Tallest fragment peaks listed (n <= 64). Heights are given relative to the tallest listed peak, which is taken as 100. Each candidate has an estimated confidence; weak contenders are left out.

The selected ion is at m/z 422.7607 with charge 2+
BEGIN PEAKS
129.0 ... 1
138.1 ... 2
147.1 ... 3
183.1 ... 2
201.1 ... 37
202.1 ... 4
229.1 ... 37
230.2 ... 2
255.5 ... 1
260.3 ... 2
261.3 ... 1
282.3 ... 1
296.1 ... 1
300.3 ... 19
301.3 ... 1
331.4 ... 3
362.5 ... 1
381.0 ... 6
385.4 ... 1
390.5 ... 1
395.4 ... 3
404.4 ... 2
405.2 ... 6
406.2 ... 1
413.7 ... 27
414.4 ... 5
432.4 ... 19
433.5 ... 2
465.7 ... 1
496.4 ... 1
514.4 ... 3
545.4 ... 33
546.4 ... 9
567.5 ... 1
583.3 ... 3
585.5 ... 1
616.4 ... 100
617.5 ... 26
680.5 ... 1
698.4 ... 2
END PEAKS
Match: DLAITALK, secure, 99%
Formula: C38H69N9O12; Calculated mass: 843.5066 Da; Intensity explained: 86%; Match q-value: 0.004; Measured neutral mass: 843.507 Da
Ion assignments: 147.1 = y1+; 331.4 = y3+; 432.4 = y4+; 545.4 = y5+; 616.4 = y6+; 229.1 = b2+; 300.3 = b3+; 514.4 = b5+; 698.4 = b7+; 395.4 = b4-H2O+; 201.1 = a2+; 413.7 = prec-H2O++; 433.5 = y4+ M+1; 546.4 = y5+ M+1; 617.5 = y6+ M+1

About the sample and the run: The study covers Bathymodiolus thermophilus and Bathymodiolus azoricus. Sample conditions: material: gill tissue. Proteins were subjected to digestion with trypsin. Fragment tolerance: 0.5 m/z.